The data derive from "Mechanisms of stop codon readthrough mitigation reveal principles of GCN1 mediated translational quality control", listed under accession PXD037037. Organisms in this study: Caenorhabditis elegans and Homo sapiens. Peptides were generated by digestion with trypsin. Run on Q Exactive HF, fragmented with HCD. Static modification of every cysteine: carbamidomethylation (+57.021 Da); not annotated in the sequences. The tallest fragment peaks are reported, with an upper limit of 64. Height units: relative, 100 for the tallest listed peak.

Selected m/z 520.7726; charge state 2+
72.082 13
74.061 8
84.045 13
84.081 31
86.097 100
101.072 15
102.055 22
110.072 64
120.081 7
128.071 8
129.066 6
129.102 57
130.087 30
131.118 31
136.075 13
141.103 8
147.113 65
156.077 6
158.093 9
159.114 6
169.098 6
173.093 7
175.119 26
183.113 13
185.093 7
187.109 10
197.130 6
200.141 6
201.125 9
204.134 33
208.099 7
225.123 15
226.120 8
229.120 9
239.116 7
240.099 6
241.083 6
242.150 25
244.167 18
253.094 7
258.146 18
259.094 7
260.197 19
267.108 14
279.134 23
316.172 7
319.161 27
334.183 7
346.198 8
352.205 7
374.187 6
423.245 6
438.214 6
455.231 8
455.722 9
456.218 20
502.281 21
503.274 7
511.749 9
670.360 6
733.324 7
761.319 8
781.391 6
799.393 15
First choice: LQETIHN(deam)GK [secure, 99%]
PTMs: deamidation on N7 | Chemical formula: C44H73N13O16 | Explained intensity: 55% | Residues the ladder does not order: L1-Q2, E3-I5
Assignments: Imm-T (74.061); Imm-E-H2O (84.045); Imm-K-NH3 (84.081); Imm-L/I (86.097); Imm-Q (101.072); Imm-E (102.055); Imm-H (110.072); y_1-H2O (129.102); y_1-NH3 (130.087); y_1 (147.113); y_2-NH3 (187.109); y_2 (204.134); b_2-NH3 (225.123); b_2 (242.150); internal HN(deam) (253.094); y_3 (319.161); y_4 (456.218); y_7 (799.393)